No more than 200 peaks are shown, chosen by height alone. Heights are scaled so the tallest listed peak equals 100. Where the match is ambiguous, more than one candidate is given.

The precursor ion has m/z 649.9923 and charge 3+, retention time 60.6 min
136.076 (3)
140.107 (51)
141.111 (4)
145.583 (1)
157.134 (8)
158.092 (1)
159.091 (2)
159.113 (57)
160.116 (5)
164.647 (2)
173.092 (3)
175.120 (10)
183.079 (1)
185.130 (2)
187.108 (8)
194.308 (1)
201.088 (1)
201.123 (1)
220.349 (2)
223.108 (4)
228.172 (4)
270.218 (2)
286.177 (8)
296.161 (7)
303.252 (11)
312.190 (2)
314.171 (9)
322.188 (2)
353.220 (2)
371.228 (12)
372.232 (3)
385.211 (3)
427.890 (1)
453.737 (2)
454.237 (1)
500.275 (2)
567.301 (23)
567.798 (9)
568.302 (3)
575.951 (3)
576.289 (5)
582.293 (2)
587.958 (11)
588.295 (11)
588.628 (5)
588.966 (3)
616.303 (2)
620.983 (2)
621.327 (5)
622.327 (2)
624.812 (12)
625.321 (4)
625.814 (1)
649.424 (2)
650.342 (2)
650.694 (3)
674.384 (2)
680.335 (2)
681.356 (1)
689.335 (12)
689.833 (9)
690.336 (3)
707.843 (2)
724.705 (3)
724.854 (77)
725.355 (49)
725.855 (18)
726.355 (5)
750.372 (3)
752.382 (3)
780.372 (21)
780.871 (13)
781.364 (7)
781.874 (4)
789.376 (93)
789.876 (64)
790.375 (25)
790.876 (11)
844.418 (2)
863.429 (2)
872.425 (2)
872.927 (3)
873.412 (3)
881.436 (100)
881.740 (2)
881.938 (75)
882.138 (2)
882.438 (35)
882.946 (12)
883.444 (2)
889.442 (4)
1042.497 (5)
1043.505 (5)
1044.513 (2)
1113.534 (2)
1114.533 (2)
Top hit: SVK(+56.03)EAEDNIREMLMAR
Est. probability: 90%
Mods: propionylation on K3; Elemental formula: C80H138N24O28S2; Bonds covered: 11 of 15; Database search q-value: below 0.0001; Protein match: Prefoldin subunit 1 (PFDN1, O60925); Taxon: Homo sapiens
Peak identities: 158.092: y1-NH3, 159.113: a2, 160.116: a2 13C, 173.092: int. EA-CO, 175.120: y1, 183.079: int. EA-H2O, 187.108: b2, 201.088: int. EA, 286.177: int. K(+56.03)E-CO, 296.161: int. K(+56.03)E-H2O, 314.171: int. K(+56.03)E, 353.220: b3-H2O, 371.228: b3, 372.232: b3 13C, 385.211: int. K(+56.03)EA, 453.737: y7(2+), 454.237: y7(2+) 13C, 500.275: b4, 567.301: y9(2+), 567.798: y9(2+) 13C, 568.302: y9(2+) 13C2, 587.958: y14(3+), 588.295: y14(3+) 13C, 588.628: y14(3+) 13C2, 588.966: y14(3+) 13C3, 616.303: y10-NH3(2+), 620.983: y15(3+), 621.327: y5, 622.327: y5 13C, 624.812: y10(2+), 680.335: y11-H2O(2+), 689.335: y11(2+), 689.833: y11(2+) 13C, 690.336: y11(2+) 13C2, 724.854: y12(2+), 725.355: y12(2+) 13C, 725.855: y12(2+) 13C2, 726.355: y12(2+) 13C3, 750.372: y6, 780.372: y13-H2O(2+), 780.871: y13-H2O(2+) 13C, 789.376: y13(2+), 789.876: y13(2+) 13C, 790.375: y13(2+) 13C2, 790.876: y13(2+) 13C3, 872.425: y14-H2O(2+), 872.927: y14-NH3(2+), 881.436: y14(2+), 881.938: y14(2+) 13C, 882.438: y14(2+) 13C2, 882.946: y14(2+) 13C3, 889.442: y7-NH3, 1042.497: b9, 1043.505: b9 13C, 1044.513: b9 13C2

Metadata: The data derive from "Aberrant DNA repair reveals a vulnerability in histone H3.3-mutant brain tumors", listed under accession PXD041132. The sample is from Homo sapiens. Sample details: strain: U2OS; material: cells (histone gel bands from total extract). The protein sample was treated with trypsin for digestion. MS/MS on Q Exactive HF, fragmentation by HCD.